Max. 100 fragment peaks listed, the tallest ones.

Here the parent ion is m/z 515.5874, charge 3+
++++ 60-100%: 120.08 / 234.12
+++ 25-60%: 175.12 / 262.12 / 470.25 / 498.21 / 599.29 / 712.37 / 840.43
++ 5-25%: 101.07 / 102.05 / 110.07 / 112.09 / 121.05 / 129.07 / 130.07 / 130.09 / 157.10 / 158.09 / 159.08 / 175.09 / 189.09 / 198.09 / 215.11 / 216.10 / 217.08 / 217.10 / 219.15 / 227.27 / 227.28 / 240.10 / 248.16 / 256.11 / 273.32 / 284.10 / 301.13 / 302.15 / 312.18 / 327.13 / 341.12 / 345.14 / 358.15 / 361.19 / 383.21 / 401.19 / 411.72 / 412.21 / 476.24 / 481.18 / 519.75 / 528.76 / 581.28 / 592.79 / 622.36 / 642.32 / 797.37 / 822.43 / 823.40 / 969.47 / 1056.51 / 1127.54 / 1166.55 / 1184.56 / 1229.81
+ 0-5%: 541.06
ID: NFVGASEQLESAHR
Match confidence: secure, 99%
Close rivals: -
Modifications: none
Precursor mass error: +1.6 ppm
Backbone bonds with an ion: 12 of 13
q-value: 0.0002
Specificity: one end was not made by the enzyme
Assignments: a2 234.12, imm(F) 120.08, y5 599.29, y4 470.25, y6 712.37, y1 175.12, b2 262.12, y7 840.43, y8 969.47, y9 1056.51, imm(Q) 101.07, internal GA 129.07, imm(H) 110.07, internal SEQ 345.14, imm(E) 102.05, internal VG 157.10, b3 361.19, y2 312.18, internal SE 217.08, imm(R-NH3) 112.09, y5-H2O 581.28, y1-NH3 158.09, internal SEQ-H2O 327.13, y10 1127.54, y3 383.21, y11 1184.56, y7-NH3 823.40, y7-NH3^2 412.21, internal GAS 216.10, internal SE-CO 189.09, y8-H2O^2 476.24, y11^2 592.79, y7-H2O^2 411.72, internal AS 159.08, internal GAS-H2O 198.09, y12^2 642.32, y9^2 528.76, y7-H2O 822.43, y11-H2O 1166.55, y9-H2O^2 519.75

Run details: Peptides were produced with trypsin as the protease. Precursors were fragmented using HCD.